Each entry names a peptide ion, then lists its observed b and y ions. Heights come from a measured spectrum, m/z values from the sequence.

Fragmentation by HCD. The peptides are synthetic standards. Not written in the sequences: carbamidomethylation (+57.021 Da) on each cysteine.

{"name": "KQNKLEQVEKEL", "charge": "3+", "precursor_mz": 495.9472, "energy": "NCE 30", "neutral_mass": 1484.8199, "mz": [132.102, 257.161, 261.145, 306.695, 309.179, 371.216, 373.208, 389.239, 435.246, 484.780, 499.299, 518.282, 549.301, 558.319, 612.383, 613.349, 615.340, 617.350, 677.870, 679.370, 741.425, 745.409, 869.484, 874.452, 968.552, 987.536, 1097.595, 1115.631], "intensity": [1000, 96, 170, 217, 82, 452, 109, 606, 218, 323, 354, 751, 544, 205, 181, 717, 624, 689, 790, 715, 234, 335, 119, 231, 186, 78, 269, 44], "ion": ["y1", "b2", "y2", "b5(2+)", "y5(2+)", "b6(2+)", "y6(2+)", "y3", "b7(2+)", "b8(2+)", "b4", "y4", "b9(2+)", "y9(2+)", "b5", "b10(2+)", "y10(2+)", "y5", "b11(2+)", "y11(2+)", "b6", "y6", "b7", "y7", "b8", "y8", "b9", "y9"]}

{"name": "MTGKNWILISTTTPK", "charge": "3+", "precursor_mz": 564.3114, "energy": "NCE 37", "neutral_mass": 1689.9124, "mz": [147.113, 233.095, 244.166, 345.213, 359.671, 416.213, 418.212, 446.261, 529.297, 532.255, 547.309, 634.341, 718.334, 747.425, 831.418, 860.509, 944.502, 973.593, 1159.672, 1273.715], "intensity": [126, 150, 1000, 178, 31, 25, 49, 81, 18, 82, 151, 711, 331, 408, 205, 394, 75, 47, 16, 18], "ion": ["y1", "b2", "y2", "y3", "b6(2+)", "b7(2+)", "b4", "y4", "b9(2+)", "b5", "y5", "y6", "b6", "y7", "b7", "y8", "b8", "y9", "y10", "y11"]}

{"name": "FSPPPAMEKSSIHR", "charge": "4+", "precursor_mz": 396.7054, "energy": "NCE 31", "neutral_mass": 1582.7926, "mz": [156.593, 175.119, 235.108, 256.651, 300.167, 312.178, 364.214, 385.869, 418.220, 425.262, 429.213, 450.571, 494.256, 512.294, 529.774, 578.301, 599.326, 626.827, 727.421, 856.464, 987.504, 1058.541, 1155.594], "intensity": [29, 488, 263, 35, 118, 253, 99, 217, 462, 105, 90, 89, 239, 318, 345, 1000, 705, 709, 269, 183, 111, 116, 82], "ion": ["y2(2+)", "y1", "b2", "y4(2+)", "y5(2+)", "y2", "y6(2+)", "y10(3+)", "y11(3+)", "y3", "b4", "y12(3+)", "y8(2+)", "y4", "y9(2+)", "y10(2+)", "y5", "y11(2+)", "y6", "y7", "y8", "y9", "y10"]}

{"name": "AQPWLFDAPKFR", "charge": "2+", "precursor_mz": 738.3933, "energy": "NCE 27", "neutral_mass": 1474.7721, "mz": [175.119, 200.103, 297.156, 322.187, 483.235, 547.335, 590.319, 618.372, 638.846, 733.399, 743.388, 880.468, 993.552, 1179.631, 1276.684], "intensity": [107, 875, 99, 40, 82, 174, 44, 508, 1000, 279, 31, 560, 360, 77, 241], "ion": ["y1", "b2", "b3", "y2", "b4", "y4", "y9(2+)", "y5", "y10(2+)", "y6", "b6", "y7", "y8", "y9", "y10"]}

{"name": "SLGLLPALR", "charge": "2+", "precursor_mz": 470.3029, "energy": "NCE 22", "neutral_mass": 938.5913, "mz": [175.119, 201.123, 228.650, 258.145, 285.192, 288.203, 359.240, 370.245, 371.229, 426.787, 456.293, 484.313, 569.377, 682.461, 739.482, 765.487], "intensity": [12, 323, 11, 284, 18, 5, 12, 14, 214, 29, 878, 178, 506, 94, 1000, 5], "ion": ["y1", "b2", "y4(2+)", "b3", "y5(2+)", "y2", "y3", "y7(2+)", "b4", "y8(2+)", "y4", "b5", "y5", "y6", "y7", "b8"]}

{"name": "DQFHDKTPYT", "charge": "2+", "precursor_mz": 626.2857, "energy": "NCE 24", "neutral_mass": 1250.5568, "mz": [120.066, 244.093, 283.129, 380.182, 391.161, 431.209, 436.698, 481.229, 485.225, 504.743, 528.220, 566.757, 568.772, 609.324, 643.247, 724.351, 771.342, 861.410, 872.390, 969.442, 1008.479, 1132.506], "intensity": [56, 325, 59, 535, 64, 122, 32, 82, 243, 271, 113, 1000, 164, 44, 98, 123, 104, 163, 308, 5, 66, 34], "ion": ["y1", "b2", "y2", "y3", "b3", "y7(2+)", "b7(2+)", "y4", "b8(2+)", "y8(2+)", "b4", "b9(2+)", "y9(2+)", "y5", "b5", "y6", "b6", "y7", "b7", "b8", "y8", "b9"]}